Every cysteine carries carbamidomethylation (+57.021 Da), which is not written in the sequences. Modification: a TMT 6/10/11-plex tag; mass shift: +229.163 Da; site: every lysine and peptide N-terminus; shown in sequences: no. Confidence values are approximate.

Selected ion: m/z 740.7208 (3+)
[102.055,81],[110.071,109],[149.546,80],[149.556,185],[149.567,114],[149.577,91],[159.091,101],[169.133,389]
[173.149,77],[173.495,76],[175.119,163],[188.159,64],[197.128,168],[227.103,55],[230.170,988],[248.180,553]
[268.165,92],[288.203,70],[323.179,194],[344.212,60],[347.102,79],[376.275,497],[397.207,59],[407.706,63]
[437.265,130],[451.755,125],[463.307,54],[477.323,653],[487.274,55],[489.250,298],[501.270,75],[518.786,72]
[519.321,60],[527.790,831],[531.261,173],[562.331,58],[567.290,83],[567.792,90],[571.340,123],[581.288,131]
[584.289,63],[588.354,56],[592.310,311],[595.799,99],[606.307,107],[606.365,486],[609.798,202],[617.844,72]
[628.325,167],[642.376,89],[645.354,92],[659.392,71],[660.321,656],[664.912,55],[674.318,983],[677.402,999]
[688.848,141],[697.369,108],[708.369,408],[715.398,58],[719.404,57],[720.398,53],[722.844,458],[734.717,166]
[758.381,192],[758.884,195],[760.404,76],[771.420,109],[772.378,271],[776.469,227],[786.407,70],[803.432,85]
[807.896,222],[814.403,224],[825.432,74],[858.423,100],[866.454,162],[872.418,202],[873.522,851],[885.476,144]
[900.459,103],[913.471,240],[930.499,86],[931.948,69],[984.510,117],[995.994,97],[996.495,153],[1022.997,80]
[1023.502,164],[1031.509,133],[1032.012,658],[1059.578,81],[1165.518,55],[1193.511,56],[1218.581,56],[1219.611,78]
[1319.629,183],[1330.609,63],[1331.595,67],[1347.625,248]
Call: GSDRWVACGEPVAETK - secure, 99%
Modified residues: only the fixed ones | Formula: C90[13C]8H156N24[15N]2O30S | Calculated mass: 2219.1410 Da | Matched intensity: 57% | Neutral mass: 2219.141 Da | Order not shown by the fragments: G1-D3, W5-V6
Matched peaks:
m/z 102.055: immonium E
m/z 159.091: immonium W
m/z 169.133: int PV-CO
m/z 197.128: int PV
m/z 227.103: int EP
m/z 230.170: tag ion
m/z 268.165: int PVA
m/z 323.179: b4++
m/z 347.102: int CGE
m/z 376.275: y1
m/z 397.207: int EPVA
m/z 407.706: b5-NH3++
m/z 437.265: y6++
m/z 477.323: y2
m/z 489.250: b3
m/z 501.270: b7++
m/z 581.288: b8++
m/z 588.354: y3-H2O
m/z 606.365: y3
m/z 609.798: b9++
m/z 628.325: b4-NH3
m/z 645.354: b4
m/z 659.392: y4-H2O
m/z 674.318: b10++
m/z 677.402: y4
m/z 722.844: b11++
m/z 734.717: p-H2O+++
m/z 772.378: b12++
m/z 776.469: y5
m/z 807.896: b13++
m/z 814.403: b5-NH3
m/z 866.454: y13++
m/z 872.418: b14++
m/z 873.522: y6
m/z 913.471: b6-NH3
m/z 930.499: b6
m/z 984.510: b7-NH3
m/z 1059.578: y8
m/z 1218.581: b9
m/z 1219.611: y9
m/z 1319.629: a10
m/z 1330.609: b10-NH3
m/z 1347.625: b10

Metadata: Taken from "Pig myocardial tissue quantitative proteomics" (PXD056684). Organism: Sus scrofa domesticus. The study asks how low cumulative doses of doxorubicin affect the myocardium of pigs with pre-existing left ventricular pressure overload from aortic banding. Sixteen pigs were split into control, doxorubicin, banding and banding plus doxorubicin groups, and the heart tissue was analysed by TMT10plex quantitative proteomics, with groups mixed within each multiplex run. Recorded for this sample: strain: Large White; material: myocardial tissue. Proteolysis: trypsin. Fragmentation: HCD; instrument: Orbitrap Fusion.